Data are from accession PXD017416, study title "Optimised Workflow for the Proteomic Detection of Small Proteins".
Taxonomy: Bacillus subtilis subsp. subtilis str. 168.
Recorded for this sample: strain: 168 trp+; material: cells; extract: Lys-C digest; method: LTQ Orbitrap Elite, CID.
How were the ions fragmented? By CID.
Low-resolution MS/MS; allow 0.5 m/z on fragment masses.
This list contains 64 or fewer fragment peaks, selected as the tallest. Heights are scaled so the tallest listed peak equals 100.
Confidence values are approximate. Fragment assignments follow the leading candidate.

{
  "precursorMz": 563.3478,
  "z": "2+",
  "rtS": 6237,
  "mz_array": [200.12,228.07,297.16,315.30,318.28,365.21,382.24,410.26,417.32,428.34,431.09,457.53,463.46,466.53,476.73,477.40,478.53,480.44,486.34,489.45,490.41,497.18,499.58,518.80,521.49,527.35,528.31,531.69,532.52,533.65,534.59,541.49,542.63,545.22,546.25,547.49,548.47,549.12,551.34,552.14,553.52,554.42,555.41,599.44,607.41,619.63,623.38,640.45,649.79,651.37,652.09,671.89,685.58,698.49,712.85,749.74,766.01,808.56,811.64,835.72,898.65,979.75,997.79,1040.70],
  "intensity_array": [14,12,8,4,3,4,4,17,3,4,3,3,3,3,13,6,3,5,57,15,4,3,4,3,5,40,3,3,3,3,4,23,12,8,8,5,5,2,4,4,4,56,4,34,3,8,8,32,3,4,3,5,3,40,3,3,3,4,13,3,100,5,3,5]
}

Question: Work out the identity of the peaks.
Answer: 200.12 = a2, 228.07 = b2, 297.16 = b3-18, 315.30 = b3, 410.26 = b4-18, 428.34 = b4, 486.34 = y4, 527.35 = b5, 528.31 = b5 isotope, 554.42 = precursor-18^2+, 599.44 = y5, 623.38 = b6-17, 640.45 = b6, 698.49 = y6, 811.64 = y7, 898.65 = y8, 997.79 = y9

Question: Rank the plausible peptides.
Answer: [+57.0215]-AVSLVLPELK
Certainty: highly likely, 85%
Also possible: none

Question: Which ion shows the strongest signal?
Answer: The peak at m/z 898.65 is the ion y8, which here means the last 8 residues (SLVLPELK), charge 1+.

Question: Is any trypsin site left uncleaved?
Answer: Missed sites: 0.